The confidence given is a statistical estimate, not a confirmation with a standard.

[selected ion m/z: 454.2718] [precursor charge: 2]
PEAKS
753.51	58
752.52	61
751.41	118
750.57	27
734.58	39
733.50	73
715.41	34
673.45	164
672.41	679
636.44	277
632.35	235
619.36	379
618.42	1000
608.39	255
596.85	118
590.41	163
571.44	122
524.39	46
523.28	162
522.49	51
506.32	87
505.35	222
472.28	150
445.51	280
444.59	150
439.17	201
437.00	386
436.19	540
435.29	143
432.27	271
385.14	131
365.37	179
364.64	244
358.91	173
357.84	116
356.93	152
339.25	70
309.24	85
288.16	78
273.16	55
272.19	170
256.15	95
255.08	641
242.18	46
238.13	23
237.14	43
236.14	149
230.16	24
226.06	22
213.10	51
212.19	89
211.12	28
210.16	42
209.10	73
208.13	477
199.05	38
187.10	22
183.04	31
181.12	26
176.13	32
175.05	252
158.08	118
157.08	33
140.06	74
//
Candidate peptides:
* [+57.0215]-LAPPSIPR (prob. 0.75)
Labelled peaks: [(175.05, "y1"), (272.19, "y2"), (385.14, "y3"), (472.28, "y4"), (242.18, "b2"), (339.25, "b3"), (436.19, "b4"), (523.28, "b5"), (636.44, "b6"), (733.50, "b7"), (157.08, "y1-H2O"), (158.08, "y1-NH3"), (505.35, "b5-H2O"), (618.42, "b6-H2O"), (715.41, "b7-H2O"), (608.39, "a6"), (445.51, "precursor-H2O^2+"), (506.32, "b5-H2O isotope"), (524.39, "b5 isotope"), (619.36, "b6-H2O isotope"), (734.58, "b7 isotope")]

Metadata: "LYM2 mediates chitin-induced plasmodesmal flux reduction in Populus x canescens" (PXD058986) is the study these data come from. Material from Populus tremula x Populus alba was analysed. The sample: strain: INRA 717-1B4; material: leaf; extract: chitin bead affinity pull-down, SDS-PAGE gel slice in-gel tryptic digest. Digestion was done with trypsin. Run on LTQ Orbitrap Velos. The fragment scans are low resolution (about ±0.5 m/z).